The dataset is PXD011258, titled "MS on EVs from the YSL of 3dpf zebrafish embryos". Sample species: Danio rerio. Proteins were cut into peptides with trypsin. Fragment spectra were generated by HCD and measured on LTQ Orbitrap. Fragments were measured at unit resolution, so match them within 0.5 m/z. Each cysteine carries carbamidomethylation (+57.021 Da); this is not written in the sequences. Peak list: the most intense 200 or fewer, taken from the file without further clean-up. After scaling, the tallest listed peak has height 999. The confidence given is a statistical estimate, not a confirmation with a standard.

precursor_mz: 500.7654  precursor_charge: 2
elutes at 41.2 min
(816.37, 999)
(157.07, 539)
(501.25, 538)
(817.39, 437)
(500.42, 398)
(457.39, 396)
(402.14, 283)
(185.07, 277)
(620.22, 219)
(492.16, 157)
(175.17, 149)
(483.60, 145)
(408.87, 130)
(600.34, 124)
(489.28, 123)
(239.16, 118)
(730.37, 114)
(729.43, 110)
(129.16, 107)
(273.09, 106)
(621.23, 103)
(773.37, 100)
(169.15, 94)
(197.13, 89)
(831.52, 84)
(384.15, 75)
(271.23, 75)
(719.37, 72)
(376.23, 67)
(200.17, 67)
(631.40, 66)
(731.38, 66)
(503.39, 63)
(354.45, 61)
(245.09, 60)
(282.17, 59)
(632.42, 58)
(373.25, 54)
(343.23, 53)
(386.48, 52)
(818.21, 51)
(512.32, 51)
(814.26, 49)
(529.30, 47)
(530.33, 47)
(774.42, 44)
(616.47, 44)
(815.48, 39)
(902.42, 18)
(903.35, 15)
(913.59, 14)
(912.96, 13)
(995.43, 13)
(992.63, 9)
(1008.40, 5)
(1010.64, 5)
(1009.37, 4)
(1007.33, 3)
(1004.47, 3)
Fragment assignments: a2 (157.07), y1 (175.17), b2 (185.07), y5(2+) (245.09), y3-18 (271.23), b3 (282.17), y4 (376.23), y8(2+) (408.87), y9(2+) (457.39), y5 (489.28), b5 (512.32), y6 (620.22), y6 isotope (621.23), y7 (719.37), y8 (816.37), y8 isotope (817.39)
Best match: SPPVMISGGR
Confidence: 99%
Modifications: none
Elemental formula: C42H73N13O13S
Error: -0.9 ppm
Backbone bonds with an ion: 7 of 9
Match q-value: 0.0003
Organism: Danio rerio
Observed mass: 999.516 Da